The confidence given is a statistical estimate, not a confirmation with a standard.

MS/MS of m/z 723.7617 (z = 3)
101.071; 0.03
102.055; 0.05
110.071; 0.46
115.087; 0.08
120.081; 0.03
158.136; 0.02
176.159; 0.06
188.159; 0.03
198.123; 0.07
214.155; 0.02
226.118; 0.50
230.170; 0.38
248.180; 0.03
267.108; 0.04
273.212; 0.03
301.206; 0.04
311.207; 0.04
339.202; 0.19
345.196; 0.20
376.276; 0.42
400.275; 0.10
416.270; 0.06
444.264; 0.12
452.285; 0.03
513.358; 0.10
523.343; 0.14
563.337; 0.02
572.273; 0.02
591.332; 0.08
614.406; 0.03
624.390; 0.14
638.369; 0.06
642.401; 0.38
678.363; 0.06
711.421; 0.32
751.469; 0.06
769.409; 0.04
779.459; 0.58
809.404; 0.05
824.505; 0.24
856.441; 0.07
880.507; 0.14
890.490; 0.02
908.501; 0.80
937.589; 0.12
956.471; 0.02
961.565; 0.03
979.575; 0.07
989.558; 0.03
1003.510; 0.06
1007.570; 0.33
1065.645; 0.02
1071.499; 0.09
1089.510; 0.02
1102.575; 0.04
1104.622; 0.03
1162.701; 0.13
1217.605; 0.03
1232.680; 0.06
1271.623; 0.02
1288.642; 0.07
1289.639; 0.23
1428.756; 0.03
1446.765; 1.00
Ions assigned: 376.276 -> y1 +K(tmt), 523.343 -> y2 +F, 624.390 -> y3 +T, 711.421 -> y4 +S, 824.505 -> y5 +L, 937.589 -> y6 +I, 1065.645 -> y7 +Q, 1162.701 -> y8 +P, 301.206 -> b1 +(tmt)-A, 400.275 -> b2 +V, 513.358 -> b3 +I, 642.401 -> b4 +E, 779.459 -> b5 +H, 908.501 -> b6 +E, 1007.570 -> b7 +V, 1104.622 -> b8 +P, 1232.680 -> b9 +Q, 890.490 -> b6-H2O, 989.558 -> b7-H2O, 273.212 -> a1, 614.406 -> a4, 751.469 -> a5, 880.507 -> a6, 979.575 -> a7, 198.123 -> int(PQ-CO), 226.118 -> int(PQ), 267.108 -> int(EH), 339.202 -> int(PQI), 452.285 -> int(PQIL), 101.071 -> Imm-Q, 102.055 -> Imm-E, 110.071 -> Imm-H, 120.081 -> Imm-F, 230.170 -> tag ion
Best candidate: (tmt)-AVIEHEVPQILSTFK(tmt)
Probability: 99%
Mods: a TMT 6/10/11-plex tag on the N-terminus and a TMT 6/10/11-plex tag on K15; Chemical formula: C95[13C]8H167N21[15N]2O27; Calculated mass: 2168.2611 Da; Precursor mass error: +1.0 ppm; Share of listed intensity explained: 69%; Bonds covered: 14 of 14; Observed mass: 2168.263 Da; Order not fixed by the main ion series: none

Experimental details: Sample: Nematostella vectensis. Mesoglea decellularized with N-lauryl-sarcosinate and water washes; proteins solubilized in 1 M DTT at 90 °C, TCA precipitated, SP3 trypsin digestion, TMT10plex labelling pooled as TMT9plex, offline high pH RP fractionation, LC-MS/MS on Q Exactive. Sample details: material: decellularized mesoglea (extracellular matrix). Proteolytic enzyme: trypsin. Instrument: Q Exactive.